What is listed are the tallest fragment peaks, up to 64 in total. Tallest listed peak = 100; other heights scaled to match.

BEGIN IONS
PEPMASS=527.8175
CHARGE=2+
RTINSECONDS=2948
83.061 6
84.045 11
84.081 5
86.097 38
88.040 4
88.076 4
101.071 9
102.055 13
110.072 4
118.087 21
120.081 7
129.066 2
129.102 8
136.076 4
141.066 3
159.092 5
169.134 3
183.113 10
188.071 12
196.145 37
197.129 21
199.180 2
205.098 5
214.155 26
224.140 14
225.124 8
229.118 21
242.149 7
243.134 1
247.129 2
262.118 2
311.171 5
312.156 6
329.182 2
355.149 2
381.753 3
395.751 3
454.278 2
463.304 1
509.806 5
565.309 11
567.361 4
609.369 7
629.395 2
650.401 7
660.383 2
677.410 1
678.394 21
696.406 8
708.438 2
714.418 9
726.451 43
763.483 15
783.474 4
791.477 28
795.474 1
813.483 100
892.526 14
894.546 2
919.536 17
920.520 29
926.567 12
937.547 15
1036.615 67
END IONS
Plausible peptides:
1. QLSPRLLEV (almost certain)
Modified residues: none | Formula: C47H83N13O14 | Error: +2.1 ppm | Explained intensity: 63% | Backbone bonds with an ion: 6 of 8 | Protein: Protein mono-ADP-ribosyltransferase PARP14 (PARP14, Q460N5) | Observed mass: 1053.620 Da
Annotation: 118.09 y1 | 247.13 y2 | 629.40 y5 | 726.45 y6 | 813.48 y7 | 926.57 y8 | 242.15 b2 | 329.18 b3 | 937.55 b8 | 229.12 y2-H2O | 708.44 y6-H2O | 795.47 y7-H2O | 224.14 b2-H2O | 225.12 b2-NH3 | 311.17 b3-H2O | 312.16 b3-NH3 | 565.31 b5-NH3 | 677.41 b6-H2O | 678.39 b6-NH3 | 791.48 b7-NH3 | 395.75 b7-H2O++ | 919.54 b8-H2O | 920.52 b8-NH3 | 101.07 a1 | 214.16 a2 | 243.13 int. LE | 454.28 int. LSPR | 609.37 int. PRLLE | 84.05 immonium E-H2O | 86.10 immonium L/I | 102.06 immonium E

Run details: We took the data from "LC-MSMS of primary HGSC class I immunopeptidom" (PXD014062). The biological source of the sample is Homo sapiens. Sample conditions: material: ovarian tumor tissue; clinical group: high-grade serous ovarian carcinoma; extract: MHC class I immunoprecipitated peptides (W6/32). The peptides were not produced by a protease digestion step. Instrument: Q Exactive HF.